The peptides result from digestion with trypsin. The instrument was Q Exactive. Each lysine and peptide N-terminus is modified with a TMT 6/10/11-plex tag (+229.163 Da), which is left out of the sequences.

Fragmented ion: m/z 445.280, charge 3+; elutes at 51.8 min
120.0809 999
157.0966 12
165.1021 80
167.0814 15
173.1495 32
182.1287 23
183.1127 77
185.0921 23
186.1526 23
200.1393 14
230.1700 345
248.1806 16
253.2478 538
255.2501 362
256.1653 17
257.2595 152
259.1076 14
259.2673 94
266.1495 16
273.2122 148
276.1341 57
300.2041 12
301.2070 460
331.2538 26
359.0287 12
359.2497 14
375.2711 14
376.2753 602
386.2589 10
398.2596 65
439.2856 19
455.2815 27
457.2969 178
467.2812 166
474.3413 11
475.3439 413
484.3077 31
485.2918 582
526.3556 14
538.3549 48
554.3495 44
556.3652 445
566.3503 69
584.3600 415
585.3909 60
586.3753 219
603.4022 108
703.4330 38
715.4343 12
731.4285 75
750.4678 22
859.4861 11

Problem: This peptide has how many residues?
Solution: The peptide is 8 residues long.

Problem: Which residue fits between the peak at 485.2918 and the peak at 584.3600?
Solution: Gap of 99.0682 observed, consistent with residue mass 99.0684 for valine (V).

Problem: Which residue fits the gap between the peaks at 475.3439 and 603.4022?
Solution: The separation is 128.0583, consistent with glutamine (Q) at residue mass 128.0586.

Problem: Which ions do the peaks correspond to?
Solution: [(376.28, "y1"), (475.34, "y2"), (603.40, "y3"), (750.47, "y4"), (301.21, "b1"), (398.26, "b2"), (485.29, "b3"), (584.36, "b4"), (731.43, "b5"), (859.49, "b6"), (359.25, "y1-NH3"), (585.39, "y3-H2O"), (586.38, "y3-NH3"), (467.28, "b3-H2O"), (566.35, "b4-H2O"), (273.21, "a1"), (457.30, "a3"), (556.37, "a4"), (703.43, "a5"), (157.10, "int(PS-CO)"), (167.08, "int(PS-H2O)"), (185.09, "int(PS)"), (276.13, "int(FQ)"), (120.08, "Imm-F"), (230.17, "intact tag")]

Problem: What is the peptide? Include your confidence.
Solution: APSVFQVK
Chance of being right: 99%

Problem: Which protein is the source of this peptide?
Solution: Small ribosomal subunit protein eS1 (KIW84_046421, A0A9D5AY71, Pisum sativum), residues 71 to 78; the same sequence is also encoded elsewhere (other genes: 2).

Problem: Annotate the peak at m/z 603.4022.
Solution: m/z 603.4022 is due to y3, that is, the last 3 residues (QVK), charge 1+.

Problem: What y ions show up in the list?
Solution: y1, y2, y3 and y4.